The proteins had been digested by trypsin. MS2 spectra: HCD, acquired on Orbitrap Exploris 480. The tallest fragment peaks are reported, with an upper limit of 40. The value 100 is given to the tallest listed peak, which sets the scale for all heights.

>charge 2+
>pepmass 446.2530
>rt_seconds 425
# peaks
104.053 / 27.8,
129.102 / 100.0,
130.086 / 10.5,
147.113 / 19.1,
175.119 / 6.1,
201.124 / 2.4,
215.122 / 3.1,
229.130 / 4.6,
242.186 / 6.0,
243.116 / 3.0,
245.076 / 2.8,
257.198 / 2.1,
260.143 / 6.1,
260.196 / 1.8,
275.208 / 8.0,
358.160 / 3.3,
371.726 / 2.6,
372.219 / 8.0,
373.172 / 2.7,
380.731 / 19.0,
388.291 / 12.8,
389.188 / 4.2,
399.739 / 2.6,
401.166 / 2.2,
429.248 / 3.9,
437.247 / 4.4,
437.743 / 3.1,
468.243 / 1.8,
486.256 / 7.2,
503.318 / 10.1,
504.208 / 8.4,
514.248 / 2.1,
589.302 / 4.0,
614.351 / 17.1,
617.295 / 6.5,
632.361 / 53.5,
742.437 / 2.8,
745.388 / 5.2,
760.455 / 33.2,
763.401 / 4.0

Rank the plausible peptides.
MKEDLKK - confident, 99%

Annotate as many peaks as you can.
147.11 (y1) | 275.21 (y2) | 388.29 (y3) | 503.32 (y4) | 632.36 (y5) | 760.46 (y6) | 380.73 (y6++) | 260.14 (b2) | 389.19 (b3) | 504.21 (b4) | 617.30 (b5) | 745.39 (b6) | 129.10 (y1-H2O) | 130.09 (y1-NH3) | 257.20 (y2-H2O) | 614.35 (y5-H2O) | 371.73 (y6-H2O++) | 372.22 (y6-NH3++) | 243.12 (b2-NH3) | 589.30 (a5) | 437.25 (precursor-H2O++) | 437.74 (precursor-NH3++) | 242.19 (int LK) | 245.08 (int ED) | 358.16 (int EDL) | 373.17 (int KED) | 486.26 (int KEDL) | 104.05 (immonium M)

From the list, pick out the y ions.
y1, y2, y3, y4, y5 and y6.

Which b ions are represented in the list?
b2, b3, b4, b5 and b6.

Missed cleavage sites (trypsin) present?
2, after K2 and K6.

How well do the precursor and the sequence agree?
Using the theoretical m/z of 446.2520, one obtains an error of +2.1 ppm.